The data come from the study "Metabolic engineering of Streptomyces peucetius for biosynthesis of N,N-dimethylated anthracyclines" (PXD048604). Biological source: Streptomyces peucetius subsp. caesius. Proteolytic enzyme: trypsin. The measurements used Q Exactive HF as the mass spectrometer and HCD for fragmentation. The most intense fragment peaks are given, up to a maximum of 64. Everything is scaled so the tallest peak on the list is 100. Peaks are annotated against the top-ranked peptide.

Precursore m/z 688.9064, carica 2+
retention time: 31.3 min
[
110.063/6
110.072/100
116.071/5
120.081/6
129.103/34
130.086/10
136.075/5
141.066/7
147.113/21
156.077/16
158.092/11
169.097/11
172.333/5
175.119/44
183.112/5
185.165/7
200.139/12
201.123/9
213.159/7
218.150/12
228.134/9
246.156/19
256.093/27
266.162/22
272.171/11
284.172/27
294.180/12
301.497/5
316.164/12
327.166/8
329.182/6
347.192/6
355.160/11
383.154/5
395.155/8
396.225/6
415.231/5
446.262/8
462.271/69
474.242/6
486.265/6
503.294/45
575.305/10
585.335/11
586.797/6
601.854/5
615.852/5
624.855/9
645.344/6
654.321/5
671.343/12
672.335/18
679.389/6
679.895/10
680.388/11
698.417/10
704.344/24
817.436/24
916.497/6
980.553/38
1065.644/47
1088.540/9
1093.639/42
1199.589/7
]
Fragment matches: 147.113: y1 +K; 284.172: y2 +H; 679.389: y6; 201.123: b2 +VT; 585.335: b5 +LDR; 698.417: b6 +I; 980.553: b9 +PAN; 1093.639: b10 +I; 615.852: b11++ +H; 129.103: y1-H2O; 130.086: y1-NH3; 266.162: y2-H2O; 183.112: b2-H2O; 1065.644: a10; 679.895: prec-H2O++; 680.388: prec-NH3++; 396.225: int IPAN; 486.265: int TLDR; 110.072: imm. H
Assignment: VTLDRIPANIHK - 99%
Molecular formula: C61H105N19O17; Calculated mass: 1375.7936 Da; Explained intensity: 43%; Bond coverage: 6 of 11; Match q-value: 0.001; Measured neutral mass: 1375.798 Da